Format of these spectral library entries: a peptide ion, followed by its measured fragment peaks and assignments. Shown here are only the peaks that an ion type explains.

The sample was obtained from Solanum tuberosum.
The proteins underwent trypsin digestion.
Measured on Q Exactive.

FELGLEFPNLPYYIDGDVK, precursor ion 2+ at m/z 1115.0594
-----
- 447.22(3) "b4"
- 533.25(3) "y5"
- 646.34(4) "y6"
- 652.29(3) "int PYYID"
- 689.35(3) "b6"
- 748.36(3) "int PNLPYY"
- 809.40(7) "y7"
- 972.46(3) "y8"
- 1051.50(3) "y9-H2O"
- 1069.52(49) "y9"
- 1182.60(10) "y10"
- 1296.64(9) "y11"
- 1376.67(6) "y12-NH3"
- 1393.70(100) "y12"
- 1523.74(3) "y13-NH3"
- 1540.76(37) "y13"
- 1652.79(5) "y14-NH3"
- 1669.80(20) "y14"
- 1839.91(9) "y16"
-----
Confidence: confident

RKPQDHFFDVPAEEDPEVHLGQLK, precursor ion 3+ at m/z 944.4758
-----
- 455.24(4) "b7 2+"
- 510.80(3) "y9 2+"
- 528.77(3) "b8 2+"
- 542.21(4) "int PAEED"
- 577.28(3) "b9-H2O 2+"
- 586.29(26) "b9 2+"
- 625.34(6) "b5"
- 626.81(3) "b10-H2O 2+"
- 635.82(22) "b10 2+"
- 684.35(3) "b11 2+"
- 695.42(7) "y6"
- 719.86(3) "b12 2+"
- 762.40(4) "b6"
- 781.40(16) "y14 2+"
- 784.38(4) "b13 2+"
- 794.49(4) "y7"
- 848.91(4) "b14 2+"
- 906.42(13) "b15 2+"
- 1020.58(44) "y9"
- 1104.04(2) "y19 2+"
- 1135.61(13) "y10"
- 1137.52(3) "b19 2+"
- 1171.56(43) "b9"
- 1242.64(5) "a10"
- 1246.63(3) "y11-H2O"
- 1264.65(13) "y11"
- 1270.63(44) "b10"
- 1375.68(3) "y12-H2O"
- 1393.69(14) "y12"
- 1464.73(15) "y13"
- 1543.77(9) "y14-H2O"
- 1561.78(100) "y14"
- 1660.86(8) "y15"
- 1775.88(7) "y16"
-----
Confidence: confident

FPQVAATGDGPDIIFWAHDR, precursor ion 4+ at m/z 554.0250
-----
- 213.09(2) "int PD"
- 226.12(3) "int PQ"
- 270.11(3) "int DGP"
- 325.19(4) "int PQV"
- 342.66(1) "y5 2+"
- 373.19(3) "b3"
- 383.19(1) "int GPDI"
- 396.22(4) "int PQVA"
- 410.18(1) "y3-NH3"
- 416.20(4) "y6 2+"
- 423.88(3) "y10 3+"
- 427.20(7) "y3"
- 467.26(3) "int PQVAA"
- 472.25(10) "b4"
- 481.21(2) "y4-NH3"
- 498.24(21) "y4"
- 529.28(3) "y8 2+"
- 543.29(10) "b5"
- 614.33(11) "b6"
- 635.32(6) "y10 2+"
- 663.83(5) "y11 2+"
- 667.29(3) "y5-NH3"
- 684.32(49) "y5"
- 697.37(4) "b7-H2O"
- 814.36(4) "y6-NH3"
- 831.39(100) "y6"
- 927.44(5) "y7-NH3"
- 944.47(78) "y7"
- 1057.56(16) "y8"
- 1172.58(16) "y9"
-----
Confidence: confident